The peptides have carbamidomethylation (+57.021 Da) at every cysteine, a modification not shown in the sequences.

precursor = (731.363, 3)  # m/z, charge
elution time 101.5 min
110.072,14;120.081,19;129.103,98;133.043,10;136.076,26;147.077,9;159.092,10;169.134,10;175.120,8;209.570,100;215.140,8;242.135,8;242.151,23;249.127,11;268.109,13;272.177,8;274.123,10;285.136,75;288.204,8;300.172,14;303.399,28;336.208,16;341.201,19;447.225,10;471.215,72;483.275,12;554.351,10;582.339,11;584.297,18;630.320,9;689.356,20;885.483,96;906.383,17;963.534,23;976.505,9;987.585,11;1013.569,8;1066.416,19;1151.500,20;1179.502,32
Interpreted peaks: 120.081 imm(F), 133.043 imm(C(cam)), 175.120 y1, 689.356 y6, 885.483 y8, 906.383 b8, 1013.569 y9, 1066.416 b9, 1151.500 a10, 1179.502 b10
Sequence: [Formyl]-MRPFSGSDCLKPVTEGINR
Confidence: less likely, 15%
Close rivals: MRPFS[Formyl]GSDCLKPVTEGINR - less likely, 5%; MRPFSGS[Formyl]DCLKPVTEGINR - less likely, 5%; something unlisted - more likely than not, 75%
The fragments leave the site open.

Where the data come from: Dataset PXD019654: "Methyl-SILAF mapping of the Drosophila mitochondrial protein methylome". The biological source of the sample is Drosophila melanogaster. Proteins were digested with trypsin. The fragmentation method was HCD.